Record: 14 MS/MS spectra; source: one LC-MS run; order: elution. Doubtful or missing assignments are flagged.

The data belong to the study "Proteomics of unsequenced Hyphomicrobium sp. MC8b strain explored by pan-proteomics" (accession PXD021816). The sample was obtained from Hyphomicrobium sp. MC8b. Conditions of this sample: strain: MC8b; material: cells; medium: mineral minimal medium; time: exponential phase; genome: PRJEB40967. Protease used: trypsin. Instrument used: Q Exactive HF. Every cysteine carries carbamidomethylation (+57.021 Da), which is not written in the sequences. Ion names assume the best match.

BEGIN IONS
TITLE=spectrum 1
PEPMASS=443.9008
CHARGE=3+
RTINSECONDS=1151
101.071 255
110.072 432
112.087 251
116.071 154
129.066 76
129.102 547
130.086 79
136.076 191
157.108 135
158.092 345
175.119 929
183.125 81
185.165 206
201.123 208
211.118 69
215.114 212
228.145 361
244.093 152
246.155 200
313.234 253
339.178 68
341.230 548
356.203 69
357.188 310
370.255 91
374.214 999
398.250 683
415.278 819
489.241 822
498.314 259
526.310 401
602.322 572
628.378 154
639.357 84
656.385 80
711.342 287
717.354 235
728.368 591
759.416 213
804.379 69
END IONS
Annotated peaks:
y1	175.12
y2	246.16
y3	374.21
y4	489.24
y5	602.32
y6	717.35
y7	804.38
b3	341.23
b4	398.25
b5	526.31
b7	728.37
y1-H2O	157.11
y1-NH3	158.09
y2-H2O	228.15
y3-H2O	356.20
y3-NH3	357.19
b7-NH3	711.34
a3	313.23
a4	370.26
a5	498.31
int(DQ)	244.09
imm. Q	101.07
imm. R-NH3	112.09
Putative peptide: R(me)AVGQSDLDQAR (possible)

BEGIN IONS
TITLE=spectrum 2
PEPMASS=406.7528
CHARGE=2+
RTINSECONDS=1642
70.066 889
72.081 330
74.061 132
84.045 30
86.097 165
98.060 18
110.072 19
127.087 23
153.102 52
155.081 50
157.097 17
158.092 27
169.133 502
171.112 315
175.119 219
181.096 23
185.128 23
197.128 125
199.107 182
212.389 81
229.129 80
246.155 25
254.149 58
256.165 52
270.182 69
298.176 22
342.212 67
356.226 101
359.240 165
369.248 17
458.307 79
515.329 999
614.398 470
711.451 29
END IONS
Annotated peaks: -
Putative peptide: none found

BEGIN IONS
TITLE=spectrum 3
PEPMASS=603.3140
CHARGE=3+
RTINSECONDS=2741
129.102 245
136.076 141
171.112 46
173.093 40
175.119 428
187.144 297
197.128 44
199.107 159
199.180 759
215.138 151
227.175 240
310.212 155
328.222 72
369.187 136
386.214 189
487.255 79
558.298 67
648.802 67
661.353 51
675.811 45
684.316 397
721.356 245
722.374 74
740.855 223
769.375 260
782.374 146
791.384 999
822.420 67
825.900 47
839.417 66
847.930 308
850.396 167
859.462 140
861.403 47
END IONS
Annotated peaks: -
Putative peptide: unidentified

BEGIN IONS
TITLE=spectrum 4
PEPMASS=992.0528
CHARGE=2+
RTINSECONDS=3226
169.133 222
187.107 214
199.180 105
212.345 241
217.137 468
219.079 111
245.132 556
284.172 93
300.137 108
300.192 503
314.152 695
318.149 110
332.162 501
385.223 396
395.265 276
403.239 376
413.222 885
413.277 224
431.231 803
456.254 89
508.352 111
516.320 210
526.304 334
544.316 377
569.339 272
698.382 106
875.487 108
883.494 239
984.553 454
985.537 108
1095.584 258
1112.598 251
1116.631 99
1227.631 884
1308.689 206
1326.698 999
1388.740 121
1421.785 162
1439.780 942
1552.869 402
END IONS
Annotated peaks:
y2	284.17
y3	385.22
y4	456.25
y5	569.34
y6	698.38
y9	984.55
y10	1112.60
y11	1227.63
y12	1326.70
y13	1439.78
y14	1552.87
b2	245.13
b3	332.16
b4	431.23
b5	544.32
y10-NH3	1095.58
y12-H2O	1308.69
y13-H2O	1421.79
b3-H2O	314.15
b4-H2O	413.22
b5-H2O	526.30
a2	217.14
a4	403.24
a5	516.32
int(SV)	187.11
int(MS)	219.08
int(MSV-H2O)	300.14
int(SVI)	300.19
int(MSV)	318.15
int(SVII)	413.28
Putative peptide: IMSVIIVDQSGK(me)ELATHK (possible) / IMSVIIVDQSGKE(me)LATHK (unlikely)

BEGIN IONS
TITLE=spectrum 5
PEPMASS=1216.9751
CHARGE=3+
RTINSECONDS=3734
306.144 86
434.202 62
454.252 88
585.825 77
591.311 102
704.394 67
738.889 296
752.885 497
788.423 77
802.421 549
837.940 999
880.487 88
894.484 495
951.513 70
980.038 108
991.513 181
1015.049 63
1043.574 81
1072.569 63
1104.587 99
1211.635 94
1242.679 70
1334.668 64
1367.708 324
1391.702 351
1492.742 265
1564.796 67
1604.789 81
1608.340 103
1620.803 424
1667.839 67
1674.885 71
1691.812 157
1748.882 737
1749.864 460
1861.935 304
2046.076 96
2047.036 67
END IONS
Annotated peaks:
y4	454.25
y5	591.31
y6	704.39
y9	991.51
y10	1104.59
y12	1334.67
y13	1391.70
y14	1492.74
y16	1620.80
y18	1748.88
y19	1861.94
y21	2046.08
y32^2	1608.34
b3	306.14
b4	434.20
b13	1367.71
b14^2	752.89
b15^2	802.42
b16	1674.89
b16^2	837.94
b17^2	894.48
b20^2	1015.05
b21^2	1043.57
Putative peptide: AYAQPGPVRD(me)GQLHVAIIGAGATGSE(me)LSAELHHAAR (possible) / AYAQPGPVR(me)DGQLHVAIIGAGATGSE(me)LSAELHHAAR (unlikely)

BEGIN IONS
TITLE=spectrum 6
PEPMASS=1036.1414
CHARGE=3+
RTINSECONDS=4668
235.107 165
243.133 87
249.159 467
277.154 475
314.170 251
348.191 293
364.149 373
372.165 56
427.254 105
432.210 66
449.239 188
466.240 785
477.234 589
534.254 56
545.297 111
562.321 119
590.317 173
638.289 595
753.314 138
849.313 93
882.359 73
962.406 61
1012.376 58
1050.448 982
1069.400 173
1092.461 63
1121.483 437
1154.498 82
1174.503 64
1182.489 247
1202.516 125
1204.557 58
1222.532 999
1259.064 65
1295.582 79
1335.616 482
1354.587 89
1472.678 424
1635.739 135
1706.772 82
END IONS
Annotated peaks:
y4	466.24
y6	638.29
y7	753.31
y8	882.36
y10	1050.45
y11	1121.48
y12	1222.53
y13	1335.62
y14	1472.68
y15	1635.74
y16	1706.77
y21^2	1092.46
y23^2	1202.52
b2	277.15
b3	348.19
b5	590.32
a2	249.16
a5	562.32
int(YA)	235.11
int(E(me)V)	243.13
int(AE(me)V)	314.17
int(AYH)	372.17
int(AE(me)VI)	427.25
int(YAE(me)V)	477.23
Putative peptide: IYAE(me)VIGYGM(ox)SADAYHITAPAEDGDGGYR(me) (unlikely) / IYAE(me)VIGYGM(ox)SADAYHITAPAEDGD(me)GGYR (unlikely)

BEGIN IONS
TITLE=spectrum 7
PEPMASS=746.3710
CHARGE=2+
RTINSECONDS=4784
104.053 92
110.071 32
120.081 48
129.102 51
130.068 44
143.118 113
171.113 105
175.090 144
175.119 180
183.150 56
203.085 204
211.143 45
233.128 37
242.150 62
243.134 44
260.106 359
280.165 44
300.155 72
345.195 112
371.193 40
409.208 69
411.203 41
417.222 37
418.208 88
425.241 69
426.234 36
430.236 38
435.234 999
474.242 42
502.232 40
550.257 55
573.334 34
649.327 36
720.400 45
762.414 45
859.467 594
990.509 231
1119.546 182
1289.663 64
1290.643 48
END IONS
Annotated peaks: -
Putative peptide: unknown

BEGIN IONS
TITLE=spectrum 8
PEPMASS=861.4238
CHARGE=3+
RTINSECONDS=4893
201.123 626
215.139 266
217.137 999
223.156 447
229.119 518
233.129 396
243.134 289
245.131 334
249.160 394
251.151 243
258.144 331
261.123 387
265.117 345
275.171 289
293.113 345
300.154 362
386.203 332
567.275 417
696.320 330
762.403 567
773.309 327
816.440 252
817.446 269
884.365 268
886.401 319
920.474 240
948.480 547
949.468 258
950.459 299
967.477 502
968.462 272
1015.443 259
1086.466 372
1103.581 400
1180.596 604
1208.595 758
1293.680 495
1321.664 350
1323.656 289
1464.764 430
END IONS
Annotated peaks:
y2	275.17
y4	567.28
y5	696.32
y8	967.48
b2	245.13
b6	762.40
b7	948.48
b9	1208.60
b10	1321.66
y2-NH3	258.14
y3-H2O	386.20
y8-H2O	949.47
y8-NH3	950.46
a2	217.14
a9	1180.60
a10	1293.68
int(TL)	215.14
int(PY-CO)	233.13
int(LE)	243.13
int(PY)	261.12
int(YE-CO)	265.12
int(YE)	293.11
Putative peptide: MIVFRDWPYLYEGTLEYEQK picked at isotope +2 (probable)
PTMs: none
Formula: C122H174N26O34S
Explained intensity: 60%
Bond coverage: 9 of 19

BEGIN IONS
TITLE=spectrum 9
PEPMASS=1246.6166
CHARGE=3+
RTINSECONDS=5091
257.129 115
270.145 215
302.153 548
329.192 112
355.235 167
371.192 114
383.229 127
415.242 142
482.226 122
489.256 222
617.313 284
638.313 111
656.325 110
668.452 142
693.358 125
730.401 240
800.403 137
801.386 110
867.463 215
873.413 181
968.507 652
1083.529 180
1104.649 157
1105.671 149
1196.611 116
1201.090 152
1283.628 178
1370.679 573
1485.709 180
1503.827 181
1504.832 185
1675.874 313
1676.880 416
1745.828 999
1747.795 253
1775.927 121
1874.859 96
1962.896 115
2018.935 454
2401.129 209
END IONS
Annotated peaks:
y3	489.26
y4	617.31
y5	730.40
y6	867.46
y7	968.51
y8	1083.53
y9	1196.61
b3	302.15
b4	415.24
b8	801.39
int(PTA)	270.15
int(LQ(deam)GA)	371.19
int(PTAI)	383.23
Putative peptide: AMVLQ(deam)GAEILFYPTAIGSEPYDATLDTHLQWQR picked at isotope +2 (possible) / AMVLQGAEILFYPTAIGSEPYDATLDTHLQWQR picked at isotope +3 (unlikely)

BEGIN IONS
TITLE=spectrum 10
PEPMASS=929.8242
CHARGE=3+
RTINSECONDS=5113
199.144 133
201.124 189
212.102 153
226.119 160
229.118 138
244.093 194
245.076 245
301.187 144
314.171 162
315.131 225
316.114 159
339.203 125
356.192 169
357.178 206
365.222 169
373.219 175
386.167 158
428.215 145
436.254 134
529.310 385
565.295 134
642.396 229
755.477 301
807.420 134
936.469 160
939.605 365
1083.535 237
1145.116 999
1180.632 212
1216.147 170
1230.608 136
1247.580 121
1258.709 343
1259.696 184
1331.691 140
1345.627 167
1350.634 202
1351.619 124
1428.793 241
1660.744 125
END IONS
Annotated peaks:
y3	373.22
y5	529.31
y6	642.40
y7	755.48
y9	939.61
y13	1428.79
y21^2	1145.12
y22^2	1180.63
y23^2	1216.15
b2	229.12
b3	357.18
b4	428.22
y3-NH3	356.19
a2	201.12
int(PN)	212.10
int(DQ)	244.09
int(DQA)	315.13
int(DQAA)	386.17
Putative peptide: LDQAAPIATVDELPNYDAIIIGVPTR + a sodium ion in place of a proton (+21.982 Da) (site open) (possible)

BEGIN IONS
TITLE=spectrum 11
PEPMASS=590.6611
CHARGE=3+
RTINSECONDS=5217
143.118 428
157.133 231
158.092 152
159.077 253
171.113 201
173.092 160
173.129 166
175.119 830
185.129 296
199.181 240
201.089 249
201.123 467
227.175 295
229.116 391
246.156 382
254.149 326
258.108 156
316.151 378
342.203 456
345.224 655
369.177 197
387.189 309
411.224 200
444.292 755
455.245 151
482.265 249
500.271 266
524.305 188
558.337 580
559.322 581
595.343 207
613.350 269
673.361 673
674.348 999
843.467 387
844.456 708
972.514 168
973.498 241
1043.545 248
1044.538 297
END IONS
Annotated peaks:
y1	175.12
y2	246.16
y3	345.22
y4	444.29
y5	559.32
y6	674.35
y8	844.46
y9	973.50
y10	1044.54
b2	159.08
b4	387.19
b5	500.27
b6	613.35
y1-NH3	158.09
b3-H2O	254.15
b4-H2O	369.18
b5-H2O	482.27
b6-H2O	595.34
int(GI-CO)	143.12
int(LA-CO)	157.13
int(GI)	171.11
int(AE-CO)	173.09
int(SI-CO)	173.13
int(LA)	185.13
int(LL-CO)	199.18
int(AE)	201.09
int(SI)	201.12
int(LL)	227.18
int(AEG)	258.11
int(SID)	316.15
int(IDL)	342.20
Putative peptide: ASIDLLLAEGIDN(deam)VVAR (probable)
PTMs: deamidation on N13
Formula: C77H132N20O27
Explained intensity: 79%
Bond coverage: 13 of 16

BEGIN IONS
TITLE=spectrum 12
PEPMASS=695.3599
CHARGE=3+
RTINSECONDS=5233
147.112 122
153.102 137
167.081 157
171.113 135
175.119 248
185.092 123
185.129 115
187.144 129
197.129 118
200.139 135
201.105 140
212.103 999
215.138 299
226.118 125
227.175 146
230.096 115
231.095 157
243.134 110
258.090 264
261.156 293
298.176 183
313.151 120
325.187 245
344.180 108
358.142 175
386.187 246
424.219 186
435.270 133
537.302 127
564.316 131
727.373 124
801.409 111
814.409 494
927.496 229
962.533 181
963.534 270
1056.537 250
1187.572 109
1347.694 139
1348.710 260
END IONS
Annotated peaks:
y1	175.12
y4	564.32
y5	727.37
y6	814.41
y7	927.50
y8	1056.54
y9	1187.57
b2	243.13
b3	344.18
a2	215.14
int(PME)	358.14
Putative peptide: LETEILTPMEISYE(me)FVR (possible)

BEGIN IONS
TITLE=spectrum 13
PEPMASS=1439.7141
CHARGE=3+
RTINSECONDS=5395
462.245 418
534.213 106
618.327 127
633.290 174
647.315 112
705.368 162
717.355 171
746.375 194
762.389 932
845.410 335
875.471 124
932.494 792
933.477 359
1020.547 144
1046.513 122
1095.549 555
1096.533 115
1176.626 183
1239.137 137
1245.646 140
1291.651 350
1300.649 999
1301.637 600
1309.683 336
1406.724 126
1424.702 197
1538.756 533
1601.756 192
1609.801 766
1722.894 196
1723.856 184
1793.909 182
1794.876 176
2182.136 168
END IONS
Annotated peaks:
y3	462.25
y5	618.33
y6	705.37
y7	762.39
y8	875.47
y9	932.49
y10	1095.55
y12	1309.68
y13	1424.70
y14	1538.76
y15	1609.80
y16	1722.89
y17	1793.91
b5	633.29
b6	746.38
y13-H2O	1406.72
Putative peptide: VFQEEIFGPVLAVTTFEDDAEALAIANDTLYGLGSGVWTR picked at isotope +2 (probable)
PTMs: none
Formula: C197H296N46O63
Explained intensity: 56%
Bond coverage: 15 of 39

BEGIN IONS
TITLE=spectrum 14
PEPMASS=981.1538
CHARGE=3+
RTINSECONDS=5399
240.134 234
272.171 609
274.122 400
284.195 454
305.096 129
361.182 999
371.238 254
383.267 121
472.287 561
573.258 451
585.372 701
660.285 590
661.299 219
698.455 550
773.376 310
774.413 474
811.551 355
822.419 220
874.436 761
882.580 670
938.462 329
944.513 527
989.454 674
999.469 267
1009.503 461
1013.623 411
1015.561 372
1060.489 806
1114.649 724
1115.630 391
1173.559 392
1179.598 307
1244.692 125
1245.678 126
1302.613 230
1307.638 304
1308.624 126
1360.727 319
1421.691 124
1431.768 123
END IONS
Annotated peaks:
y8	938.46
y9	1009.50
y11	1179.60
y14	1421.69
y7-NH3	774.41
y23-H2O^2	1173.56
b3-H2O	240.13
Putative peptide: GLSYVGLDGDIGCIVNGAGLAM(ox)ATLDMIK picked at isotope +1 (unlikely) / GLSYVGLDGDIGCIVNGAGLAMATLDM(ox)IK picked at isotope +1 (unlikely) / GLSYVGLDGDIGCIVN(deam)GAGLAM(ox)ATLDMIK (unlikely)